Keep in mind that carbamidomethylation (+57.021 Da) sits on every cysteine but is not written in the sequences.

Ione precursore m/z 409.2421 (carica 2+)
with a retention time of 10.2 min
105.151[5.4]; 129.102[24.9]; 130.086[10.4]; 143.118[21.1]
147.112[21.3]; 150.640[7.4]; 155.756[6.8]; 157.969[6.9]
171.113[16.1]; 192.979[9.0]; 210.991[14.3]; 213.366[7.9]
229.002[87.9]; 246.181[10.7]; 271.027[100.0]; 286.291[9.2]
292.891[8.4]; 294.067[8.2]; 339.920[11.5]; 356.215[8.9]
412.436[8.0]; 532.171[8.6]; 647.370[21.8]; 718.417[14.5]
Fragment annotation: y_1 147.11 | y_2 246.18 | y_6 647.37 | b_2 171.11 | y_1-H2O 129.10 | y_1-NH3 130.09 | a_2 143.12
Putative peptide: VATGDKVK - high
PTMs: none
Calculated monoisotopic mass: 816.4705 Da
Intensity explained: 28%
Source protein: Acetyltransferase component of pyruvate dehydrogenase complex (VC_2413, Q9KPF5)
Position in protein: 266-273
Organism: Vibrio cholerae
Neutral mass: 816.470 Da
Residues whose order the peaks leave open: V1-A2, T3-K6

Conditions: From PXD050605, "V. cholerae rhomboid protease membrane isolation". Organism(s): Vibrio cholerae O1 biovar El Tor str. N16961. Conditions of this sample: strain: N16961; material: membrane fraction; fraction: gel band 10. The proteins were cleaved with trypsin. Acquisition instrument: Orbitrap Fusion Lumos.